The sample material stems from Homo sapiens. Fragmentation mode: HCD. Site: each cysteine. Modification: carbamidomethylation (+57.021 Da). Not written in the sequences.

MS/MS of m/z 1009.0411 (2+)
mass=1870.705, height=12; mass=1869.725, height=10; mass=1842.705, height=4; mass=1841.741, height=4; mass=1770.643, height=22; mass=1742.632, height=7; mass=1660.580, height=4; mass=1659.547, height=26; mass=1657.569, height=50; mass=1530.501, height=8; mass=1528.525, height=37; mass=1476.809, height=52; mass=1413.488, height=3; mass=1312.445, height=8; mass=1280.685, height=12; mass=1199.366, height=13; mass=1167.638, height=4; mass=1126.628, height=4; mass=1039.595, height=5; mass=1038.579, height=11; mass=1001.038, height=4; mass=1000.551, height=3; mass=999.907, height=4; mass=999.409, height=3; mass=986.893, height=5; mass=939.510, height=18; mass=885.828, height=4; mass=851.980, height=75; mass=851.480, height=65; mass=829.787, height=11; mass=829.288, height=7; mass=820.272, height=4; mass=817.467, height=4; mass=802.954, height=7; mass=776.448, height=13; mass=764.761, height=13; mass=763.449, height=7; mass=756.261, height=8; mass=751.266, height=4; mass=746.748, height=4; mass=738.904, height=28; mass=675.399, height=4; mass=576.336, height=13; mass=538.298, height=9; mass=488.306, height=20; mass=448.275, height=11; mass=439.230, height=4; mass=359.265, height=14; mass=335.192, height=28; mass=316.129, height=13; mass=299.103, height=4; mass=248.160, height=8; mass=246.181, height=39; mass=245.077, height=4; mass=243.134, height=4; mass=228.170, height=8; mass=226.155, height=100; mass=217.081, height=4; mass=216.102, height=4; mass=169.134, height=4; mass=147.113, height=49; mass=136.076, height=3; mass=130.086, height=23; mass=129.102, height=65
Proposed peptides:
1) WEPKPVNQVYTVQISTK (confident)
PTMs: none
Monoisotopic mass: 2016.0680 Da
Share of listed intensity explained: 50%
Bond coverage: 13 of 16
Organism: Homo sapiens
Measured neutral mass: 2016.068 Da
Residues the ladder does not order: W1-E2, P5-V6, N7-Q8
Marked peaks:
- y1, 147.113
- y2, 248.160
- y3, 335.192
- y4, 448.275
- y5, 576.336
- y6, 675.399
- y7, 776.448
- y8, 939.510
- y9, 1038.579
- y11, 1280.685
- y13, 1476.809
- y13++, 738.904
- y14++, 802.954
- y15++, 851.480
- b2, 316.129
- y1-H2O, 129.102
- y1-NH3, 130.086
- int PVNQ, 439.230
- int PVNQV, 538.298
- Y immonium, 136.076
- y15++ 13C, 851.980